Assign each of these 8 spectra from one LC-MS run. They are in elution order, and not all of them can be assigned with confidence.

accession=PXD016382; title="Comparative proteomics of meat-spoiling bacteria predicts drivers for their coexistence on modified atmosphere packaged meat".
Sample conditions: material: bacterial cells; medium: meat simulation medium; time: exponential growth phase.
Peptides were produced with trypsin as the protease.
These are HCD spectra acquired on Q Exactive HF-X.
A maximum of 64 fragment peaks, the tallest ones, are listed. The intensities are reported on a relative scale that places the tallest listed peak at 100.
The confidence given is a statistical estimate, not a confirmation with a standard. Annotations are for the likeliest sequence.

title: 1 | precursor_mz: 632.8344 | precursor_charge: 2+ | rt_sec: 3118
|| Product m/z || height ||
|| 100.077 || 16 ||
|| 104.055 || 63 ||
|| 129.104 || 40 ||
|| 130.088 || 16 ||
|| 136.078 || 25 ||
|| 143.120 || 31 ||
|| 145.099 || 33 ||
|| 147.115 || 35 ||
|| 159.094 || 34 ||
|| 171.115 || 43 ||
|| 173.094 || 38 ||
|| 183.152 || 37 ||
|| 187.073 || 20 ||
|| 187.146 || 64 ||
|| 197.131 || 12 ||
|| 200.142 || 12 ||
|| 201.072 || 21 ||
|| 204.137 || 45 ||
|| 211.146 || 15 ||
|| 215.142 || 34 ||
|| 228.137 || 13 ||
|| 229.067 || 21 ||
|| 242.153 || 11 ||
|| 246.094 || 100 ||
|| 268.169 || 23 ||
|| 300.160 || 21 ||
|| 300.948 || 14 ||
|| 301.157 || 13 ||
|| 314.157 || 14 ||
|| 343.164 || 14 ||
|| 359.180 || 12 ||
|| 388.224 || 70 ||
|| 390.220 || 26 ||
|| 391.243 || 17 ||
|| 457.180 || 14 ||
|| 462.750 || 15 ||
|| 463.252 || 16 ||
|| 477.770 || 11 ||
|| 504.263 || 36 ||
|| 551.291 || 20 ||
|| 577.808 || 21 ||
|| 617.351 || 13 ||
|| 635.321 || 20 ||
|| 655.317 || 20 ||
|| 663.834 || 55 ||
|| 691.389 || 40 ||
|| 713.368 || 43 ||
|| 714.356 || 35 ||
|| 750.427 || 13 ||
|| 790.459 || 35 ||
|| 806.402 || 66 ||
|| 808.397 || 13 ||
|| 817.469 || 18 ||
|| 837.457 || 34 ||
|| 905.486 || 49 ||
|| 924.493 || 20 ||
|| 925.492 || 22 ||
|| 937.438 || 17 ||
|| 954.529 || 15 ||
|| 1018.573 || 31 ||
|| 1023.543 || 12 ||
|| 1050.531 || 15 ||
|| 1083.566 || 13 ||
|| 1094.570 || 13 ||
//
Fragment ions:
147.115	y1
391.243	y3
691.389	y6
790.459	y7
905.486	y8
1018.573	y9
246.094	b2
359.180	b3
129.104	y1-H2O
130.088	y1-NH3
229.067	b2-NH3
457.180	b4-NH3
301.157	int. VSN
343.164	int. NLD
104.055	immonium M
Candidate peptides:
* MNLDVSNVMIK via the M+1 peak: 99%
Modified residues: none | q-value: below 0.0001

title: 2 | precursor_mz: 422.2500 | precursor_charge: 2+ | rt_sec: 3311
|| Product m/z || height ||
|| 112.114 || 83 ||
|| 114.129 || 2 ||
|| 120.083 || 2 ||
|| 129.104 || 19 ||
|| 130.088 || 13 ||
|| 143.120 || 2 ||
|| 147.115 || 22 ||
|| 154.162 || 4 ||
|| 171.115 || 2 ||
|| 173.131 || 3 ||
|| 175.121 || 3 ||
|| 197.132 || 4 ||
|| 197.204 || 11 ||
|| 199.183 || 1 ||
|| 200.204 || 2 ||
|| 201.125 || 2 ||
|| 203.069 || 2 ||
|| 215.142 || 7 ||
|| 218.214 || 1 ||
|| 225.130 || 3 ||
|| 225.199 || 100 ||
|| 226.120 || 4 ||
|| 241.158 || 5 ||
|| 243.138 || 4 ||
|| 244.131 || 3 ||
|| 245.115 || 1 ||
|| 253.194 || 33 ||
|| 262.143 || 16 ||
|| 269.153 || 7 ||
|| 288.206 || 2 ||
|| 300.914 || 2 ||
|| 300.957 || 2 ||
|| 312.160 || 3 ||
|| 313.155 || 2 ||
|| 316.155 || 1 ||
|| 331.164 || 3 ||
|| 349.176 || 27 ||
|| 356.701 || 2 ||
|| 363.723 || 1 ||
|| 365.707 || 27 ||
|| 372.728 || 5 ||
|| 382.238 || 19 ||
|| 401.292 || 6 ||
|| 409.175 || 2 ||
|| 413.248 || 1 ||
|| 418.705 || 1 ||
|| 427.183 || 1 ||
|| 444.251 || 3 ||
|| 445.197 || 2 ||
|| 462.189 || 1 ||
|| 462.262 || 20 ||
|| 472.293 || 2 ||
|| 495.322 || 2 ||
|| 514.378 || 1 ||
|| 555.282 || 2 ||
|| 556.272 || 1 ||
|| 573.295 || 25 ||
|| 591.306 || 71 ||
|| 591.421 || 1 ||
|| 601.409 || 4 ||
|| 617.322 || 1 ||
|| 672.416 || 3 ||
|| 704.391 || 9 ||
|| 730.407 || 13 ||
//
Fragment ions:
147.115	y1
262.143	y2
349.176	y3
462.262	y4
591.306	y5
704.391	y6
253.194	b2
382.238	b3
495.322	b4
129.104	y1-H2O
130.088	y1-NH3
244.131	y2-H2O
245.115	y2-NH3
331.164	y3-H2O
444.251	y4-H2O
573.295	y5-H2O
112.114	a1
225.199	a2
413.248	prec-H2O²⁺
173.131	int. LS-CO
201.125	int. LS
203.069	int. SD
215.142	int. LE-CO
243.138	int. LE
316.155	int. LSD
445.197	int. ELSD
Candidate peptides:
* [Delta:H(2)C(2)]-ILELSDK: 85%
Modified residues: an acetaldehyde adduct on the N-terminus | Error: +12.4 ppm | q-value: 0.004

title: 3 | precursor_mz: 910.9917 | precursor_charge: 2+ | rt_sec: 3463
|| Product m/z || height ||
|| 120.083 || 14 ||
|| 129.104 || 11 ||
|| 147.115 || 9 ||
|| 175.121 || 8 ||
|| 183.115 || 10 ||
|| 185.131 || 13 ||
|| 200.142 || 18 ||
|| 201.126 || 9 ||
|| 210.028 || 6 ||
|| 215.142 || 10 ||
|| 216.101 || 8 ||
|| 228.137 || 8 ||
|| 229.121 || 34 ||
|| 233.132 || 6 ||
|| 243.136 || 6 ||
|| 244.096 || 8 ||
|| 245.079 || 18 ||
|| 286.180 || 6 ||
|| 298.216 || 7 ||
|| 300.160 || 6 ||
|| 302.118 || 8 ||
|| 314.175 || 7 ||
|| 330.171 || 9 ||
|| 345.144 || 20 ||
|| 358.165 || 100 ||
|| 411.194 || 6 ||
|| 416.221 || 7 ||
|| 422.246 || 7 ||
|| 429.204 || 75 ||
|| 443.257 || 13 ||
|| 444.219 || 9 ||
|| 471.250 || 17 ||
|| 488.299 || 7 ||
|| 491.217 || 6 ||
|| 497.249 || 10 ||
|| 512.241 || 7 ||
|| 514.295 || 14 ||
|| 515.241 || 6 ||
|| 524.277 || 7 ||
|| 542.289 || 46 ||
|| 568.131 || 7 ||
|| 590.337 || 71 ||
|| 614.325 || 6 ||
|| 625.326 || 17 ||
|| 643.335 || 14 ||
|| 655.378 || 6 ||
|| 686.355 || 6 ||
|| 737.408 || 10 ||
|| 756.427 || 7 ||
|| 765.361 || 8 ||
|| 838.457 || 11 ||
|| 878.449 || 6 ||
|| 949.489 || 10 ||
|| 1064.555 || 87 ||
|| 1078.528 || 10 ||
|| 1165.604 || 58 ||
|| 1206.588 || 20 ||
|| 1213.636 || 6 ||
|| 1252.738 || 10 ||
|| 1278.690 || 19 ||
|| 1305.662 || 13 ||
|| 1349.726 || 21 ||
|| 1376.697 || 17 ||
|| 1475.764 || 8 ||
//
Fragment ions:
147.115	y1
422.246	y3
590.337	y5
737.408	y6
838.457	y7
1064.555	y9
1165.604	y10
1278.690	y11
1349.726	y12
229.121	b2
358.165	b3
471.250	b4
542.289	b5
655.378	b6
756.427	b7
129.104	y1-H2O
949.489	y8-H2O
524.277	b5-H2O
201.126	a2
330.171	a3
443.257	a4
514.295	a5
185.131	int. IA
215.142	int. IT
243.136	int. EI
245.079	int. DE
286.180	int. AIT
298.216	int. IAI
314.175	int. EIA
429.204	int. DEIA
120.083	immonium F
Candidate peptides:
* IDEIAITPETFPAFQK via the M+1 peak: 99%
Modified residues: none | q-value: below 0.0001

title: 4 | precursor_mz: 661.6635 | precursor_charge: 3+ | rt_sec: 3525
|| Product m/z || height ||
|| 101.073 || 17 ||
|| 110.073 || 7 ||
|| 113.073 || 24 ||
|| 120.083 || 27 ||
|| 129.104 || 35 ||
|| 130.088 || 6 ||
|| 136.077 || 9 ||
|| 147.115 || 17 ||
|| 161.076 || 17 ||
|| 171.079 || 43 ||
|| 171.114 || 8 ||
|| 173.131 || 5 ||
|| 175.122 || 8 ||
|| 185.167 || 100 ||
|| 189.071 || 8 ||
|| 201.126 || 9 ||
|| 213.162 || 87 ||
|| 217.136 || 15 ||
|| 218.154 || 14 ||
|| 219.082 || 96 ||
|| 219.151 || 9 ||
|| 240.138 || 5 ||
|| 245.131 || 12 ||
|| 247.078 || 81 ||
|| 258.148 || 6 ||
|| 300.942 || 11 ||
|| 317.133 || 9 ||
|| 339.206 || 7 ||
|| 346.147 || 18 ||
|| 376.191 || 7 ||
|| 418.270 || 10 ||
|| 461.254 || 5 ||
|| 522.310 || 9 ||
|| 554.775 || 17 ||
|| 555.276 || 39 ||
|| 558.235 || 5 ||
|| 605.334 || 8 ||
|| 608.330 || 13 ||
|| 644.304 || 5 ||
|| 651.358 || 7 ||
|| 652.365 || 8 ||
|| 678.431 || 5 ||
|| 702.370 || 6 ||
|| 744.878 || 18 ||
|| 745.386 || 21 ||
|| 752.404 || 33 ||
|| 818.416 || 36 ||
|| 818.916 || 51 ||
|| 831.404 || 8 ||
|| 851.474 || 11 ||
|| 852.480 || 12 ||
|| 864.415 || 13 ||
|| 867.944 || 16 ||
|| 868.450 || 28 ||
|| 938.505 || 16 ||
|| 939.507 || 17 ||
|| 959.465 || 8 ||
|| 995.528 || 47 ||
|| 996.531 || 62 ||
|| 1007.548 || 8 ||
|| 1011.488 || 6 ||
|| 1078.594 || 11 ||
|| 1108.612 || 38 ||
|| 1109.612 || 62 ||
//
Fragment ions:
147.115	y1
218.154	y2
418.270	y4
678.431	y6
1007.548	y9
1078.594	y10
608.330	y11²⁺
744.878	y14²⁺
818.416	y15²⁺
867.944	y16²⁺
247.078	b2
346.147	b3
129.104	y1-H2O
130.088	y1-NH3
201.126	y2-NH3
219.082	a2
376.191	int. DFL
110.073	immonium H
120.083	immonium F
745.386	y14²⁺ 13C
818.916	y15²⁺ 13C
868.450	y16²⁺ 13C
Candidate peptides:
* DMVFGSEHADVDFLSLAK via the M+2 peak: 99%
Modified residues: none | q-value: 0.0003

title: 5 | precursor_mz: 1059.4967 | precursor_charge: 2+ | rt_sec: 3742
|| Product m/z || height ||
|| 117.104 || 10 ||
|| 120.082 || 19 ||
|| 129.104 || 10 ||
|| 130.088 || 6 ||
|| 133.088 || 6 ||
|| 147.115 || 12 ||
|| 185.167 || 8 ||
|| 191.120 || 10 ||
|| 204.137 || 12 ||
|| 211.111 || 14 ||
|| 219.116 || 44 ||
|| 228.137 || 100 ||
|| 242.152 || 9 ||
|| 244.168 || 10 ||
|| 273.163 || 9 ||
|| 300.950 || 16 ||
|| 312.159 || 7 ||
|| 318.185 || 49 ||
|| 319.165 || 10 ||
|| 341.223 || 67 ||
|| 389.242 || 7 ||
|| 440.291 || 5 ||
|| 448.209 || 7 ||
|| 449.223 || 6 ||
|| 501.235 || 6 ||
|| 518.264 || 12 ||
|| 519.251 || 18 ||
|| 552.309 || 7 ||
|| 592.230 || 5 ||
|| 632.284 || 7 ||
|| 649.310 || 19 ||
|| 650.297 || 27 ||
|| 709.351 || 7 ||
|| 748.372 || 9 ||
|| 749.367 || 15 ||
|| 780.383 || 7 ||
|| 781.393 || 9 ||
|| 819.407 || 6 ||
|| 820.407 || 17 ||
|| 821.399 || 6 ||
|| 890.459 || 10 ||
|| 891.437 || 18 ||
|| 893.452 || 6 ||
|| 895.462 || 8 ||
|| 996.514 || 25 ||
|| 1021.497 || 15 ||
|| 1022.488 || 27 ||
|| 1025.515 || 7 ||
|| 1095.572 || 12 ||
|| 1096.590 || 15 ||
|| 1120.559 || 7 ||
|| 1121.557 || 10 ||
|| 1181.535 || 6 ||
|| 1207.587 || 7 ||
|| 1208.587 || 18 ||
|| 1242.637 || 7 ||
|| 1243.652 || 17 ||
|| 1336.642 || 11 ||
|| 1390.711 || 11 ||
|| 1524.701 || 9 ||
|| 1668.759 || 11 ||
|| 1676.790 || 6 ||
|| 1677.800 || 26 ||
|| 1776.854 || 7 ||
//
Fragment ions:
147.115	y1
204.137	y2
319.165	y3
448.209	y4
519.251	y5
749.367	y7
820.407	y8
891.437	y9
1022.488	y10
1121.557	y11
1208.587	y12
1336.642	y13
1524.701	y15
1668.759	y17
219.116	b2
318.185	b3
449.223	b4
650.297	b7
129.104	y1-H2O
130.088	y1-NH3
501.235	y5-H2O
191.120	a2
242.152	int. AAV
120.082	immonium F
Candidate peptides:
* FAVMGSGMQSVMAAVMAEN[Deamidated]GK via the M+1 peak: 90%
Modified residues: deamidation on N19

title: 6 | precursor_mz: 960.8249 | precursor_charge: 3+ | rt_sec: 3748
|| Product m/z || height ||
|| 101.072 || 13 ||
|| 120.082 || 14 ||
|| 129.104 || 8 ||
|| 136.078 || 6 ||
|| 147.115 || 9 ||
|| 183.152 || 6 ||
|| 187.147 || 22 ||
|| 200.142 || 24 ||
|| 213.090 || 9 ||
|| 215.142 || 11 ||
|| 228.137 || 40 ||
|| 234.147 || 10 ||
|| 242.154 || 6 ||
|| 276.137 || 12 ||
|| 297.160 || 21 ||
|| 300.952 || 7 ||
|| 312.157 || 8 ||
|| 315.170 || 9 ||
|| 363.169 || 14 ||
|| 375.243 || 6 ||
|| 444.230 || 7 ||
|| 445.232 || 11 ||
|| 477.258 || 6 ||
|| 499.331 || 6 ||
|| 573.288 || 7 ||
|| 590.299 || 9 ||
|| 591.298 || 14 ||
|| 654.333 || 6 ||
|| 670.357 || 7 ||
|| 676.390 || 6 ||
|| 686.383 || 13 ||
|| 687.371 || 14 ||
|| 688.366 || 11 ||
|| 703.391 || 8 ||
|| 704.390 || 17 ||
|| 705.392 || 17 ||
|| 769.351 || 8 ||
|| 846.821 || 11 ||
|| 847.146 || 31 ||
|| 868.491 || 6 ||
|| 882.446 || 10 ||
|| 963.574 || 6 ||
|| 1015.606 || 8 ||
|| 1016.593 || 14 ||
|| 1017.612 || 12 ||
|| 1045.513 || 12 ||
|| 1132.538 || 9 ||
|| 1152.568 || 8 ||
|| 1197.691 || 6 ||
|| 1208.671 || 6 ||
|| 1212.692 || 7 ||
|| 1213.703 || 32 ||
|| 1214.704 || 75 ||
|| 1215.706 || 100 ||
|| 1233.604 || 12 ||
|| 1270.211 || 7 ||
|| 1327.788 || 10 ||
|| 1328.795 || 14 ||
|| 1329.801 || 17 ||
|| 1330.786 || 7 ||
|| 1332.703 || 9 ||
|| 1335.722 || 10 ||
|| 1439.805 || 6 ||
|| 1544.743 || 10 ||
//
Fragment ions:
147.115	y1
654.333	y5
769.351	y6
882.446	y7
1045.513	y8
1132.538	y9
1233.604	y10
1544.743	y13
375.243	b3
963.574	b8
1335.722	b11
129.104	y1-H2O
101.072	immonium Q
120.082	immonium F
136.078	immonium Y
Candidate peptides:
* KFVVFTLQDEQPDVTSYIDFMTQK via the M+1 peak: 90%
Modified residues: none | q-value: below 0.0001

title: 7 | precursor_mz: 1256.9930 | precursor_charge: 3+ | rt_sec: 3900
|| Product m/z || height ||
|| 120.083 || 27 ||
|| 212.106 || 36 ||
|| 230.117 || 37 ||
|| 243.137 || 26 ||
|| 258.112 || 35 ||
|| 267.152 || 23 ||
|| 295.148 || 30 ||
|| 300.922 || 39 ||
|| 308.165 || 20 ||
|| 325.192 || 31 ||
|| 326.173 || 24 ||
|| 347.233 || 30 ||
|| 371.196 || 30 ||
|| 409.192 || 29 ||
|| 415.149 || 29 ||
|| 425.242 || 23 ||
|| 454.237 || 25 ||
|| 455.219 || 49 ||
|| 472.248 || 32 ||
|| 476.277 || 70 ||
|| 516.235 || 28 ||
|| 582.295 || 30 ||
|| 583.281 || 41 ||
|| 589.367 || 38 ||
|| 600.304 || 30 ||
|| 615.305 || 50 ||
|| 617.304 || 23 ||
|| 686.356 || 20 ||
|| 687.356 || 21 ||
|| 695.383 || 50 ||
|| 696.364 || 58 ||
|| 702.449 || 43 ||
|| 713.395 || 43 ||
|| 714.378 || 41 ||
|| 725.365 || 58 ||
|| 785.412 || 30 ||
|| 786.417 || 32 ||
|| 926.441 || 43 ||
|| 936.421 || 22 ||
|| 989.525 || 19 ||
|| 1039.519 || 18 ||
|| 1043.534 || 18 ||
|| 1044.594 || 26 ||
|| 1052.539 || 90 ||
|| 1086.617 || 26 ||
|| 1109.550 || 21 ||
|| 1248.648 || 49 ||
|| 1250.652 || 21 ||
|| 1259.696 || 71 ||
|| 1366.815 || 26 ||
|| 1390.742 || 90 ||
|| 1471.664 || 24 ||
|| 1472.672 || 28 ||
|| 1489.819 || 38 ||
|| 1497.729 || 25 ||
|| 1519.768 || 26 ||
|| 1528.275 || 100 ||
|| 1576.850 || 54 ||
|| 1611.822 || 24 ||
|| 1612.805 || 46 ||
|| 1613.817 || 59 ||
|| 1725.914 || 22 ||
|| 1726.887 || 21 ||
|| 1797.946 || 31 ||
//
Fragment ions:
725.365	y6
926.441	y8
1039.519	y9
1497.729	y14
1528.275	y29²⁺
230.117	b2
472.248	b4
600.304	b5
713.395	b6
1519.768	y29-NH3²⁺
212.106	b2-H2O
325.192	b3-H2O
326.173	b3-NH3
454.237	b4-H2O
455.219	b4-NH3
582.295	b5-H2O
583.281	b5-NH3
695.383	b6-H2O
696.364	b6-NH3
1250.652	prec-H2O³⁺
371.196	int. IEQ
425.242	int. PLVD
Candidate peptides:
* QTIEQLPLVDILTLSATGTEM[Oxidation]NTGSVISNPDTHQK via the M+1 peak: 60%

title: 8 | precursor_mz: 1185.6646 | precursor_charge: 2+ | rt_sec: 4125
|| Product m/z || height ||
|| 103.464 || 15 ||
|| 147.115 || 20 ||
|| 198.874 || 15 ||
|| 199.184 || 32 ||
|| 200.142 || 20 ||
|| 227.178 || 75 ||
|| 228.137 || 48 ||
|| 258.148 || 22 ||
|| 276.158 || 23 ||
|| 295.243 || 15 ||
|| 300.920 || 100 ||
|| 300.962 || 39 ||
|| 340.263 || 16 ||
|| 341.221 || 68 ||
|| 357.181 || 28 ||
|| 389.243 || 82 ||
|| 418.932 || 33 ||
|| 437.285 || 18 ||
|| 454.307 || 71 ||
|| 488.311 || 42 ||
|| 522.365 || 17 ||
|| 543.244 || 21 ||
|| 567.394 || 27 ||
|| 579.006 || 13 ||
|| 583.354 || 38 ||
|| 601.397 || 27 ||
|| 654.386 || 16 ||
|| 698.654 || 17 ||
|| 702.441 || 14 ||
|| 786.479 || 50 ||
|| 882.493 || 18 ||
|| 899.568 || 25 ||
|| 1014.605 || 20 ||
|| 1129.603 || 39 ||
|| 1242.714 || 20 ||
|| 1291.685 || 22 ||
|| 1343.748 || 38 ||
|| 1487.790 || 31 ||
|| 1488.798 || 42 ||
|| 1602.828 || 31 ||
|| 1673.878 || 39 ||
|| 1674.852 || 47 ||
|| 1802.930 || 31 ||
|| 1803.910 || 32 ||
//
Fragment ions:
147.115	y1
276.158	y2
389.243	y3
488.311	y4
601.397	y5
786.479	y7
899.568	y8
1014.605	y9
1129.603	y10
1242.714	y11
1343.748	y12
1487.790	y14
1602.828	y15
1673.878	y16
1802.930	y17
227.178	b2
340.263	b3
454.307	b4
567.394	b5
882.493	b8
258.148	y2-H2O
437.285	b4-NH3
199.184	a2
200.142	int. IN-CO
228.137	int. IN
341.221	int. LIN
357.181	int. NLE
1488.798	y14 13C
Candidate peptides:
* LLINLEADGSTLDDLGQLVLEK via the M+1 peak: 99%
Modified residues: none | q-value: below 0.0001